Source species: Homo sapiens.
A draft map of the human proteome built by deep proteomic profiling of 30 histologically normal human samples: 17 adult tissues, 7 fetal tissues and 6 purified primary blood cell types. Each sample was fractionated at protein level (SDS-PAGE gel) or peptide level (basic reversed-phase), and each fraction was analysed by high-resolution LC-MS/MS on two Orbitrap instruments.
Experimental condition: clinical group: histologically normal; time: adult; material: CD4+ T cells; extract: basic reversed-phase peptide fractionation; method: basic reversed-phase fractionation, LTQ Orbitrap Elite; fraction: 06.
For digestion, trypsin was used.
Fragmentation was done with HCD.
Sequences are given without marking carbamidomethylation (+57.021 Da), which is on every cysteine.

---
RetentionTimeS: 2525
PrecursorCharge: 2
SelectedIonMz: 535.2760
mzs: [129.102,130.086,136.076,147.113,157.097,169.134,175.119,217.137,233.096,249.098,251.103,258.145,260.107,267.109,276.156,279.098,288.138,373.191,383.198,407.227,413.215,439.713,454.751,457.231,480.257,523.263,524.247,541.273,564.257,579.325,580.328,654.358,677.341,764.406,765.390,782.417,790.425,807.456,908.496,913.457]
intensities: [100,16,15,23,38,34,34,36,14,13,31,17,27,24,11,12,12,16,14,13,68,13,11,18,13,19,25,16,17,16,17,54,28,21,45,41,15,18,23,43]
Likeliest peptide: (carb)-LMQLQHEK - 99%
Modified residues: carbamylation on the N-terminus | Monoisotopic mass: 1068.5386 Da | Precursor mass error: -1.1 ppm | Explained intensity: 65% | Protein's organism: Homo sapiens | Precursor neutral mass: 1068.537 Da | Stretches of unproven order: none
Peak assignments: 147.113: y1, 276.156: y2, 413.215: y3, 541.273: y4, 654.358: y5, 782.417: y6, 913.457: y7, 457.231: y7 2+, 157.097: b1, 288.138: b2, 130.086: y1-NH3, 258.145: y2-H2O, 523.263: y4-H2O, 524.247: y4-NH3, 764.406: y6-H2O, 765.390: y6-NH3, 383.198: y6-NH3 2+, 129.102: a1, 249.098: int(HE-H2O), 260.107: int(MQ), 267.109: int(HE), 373.191: int(MQL)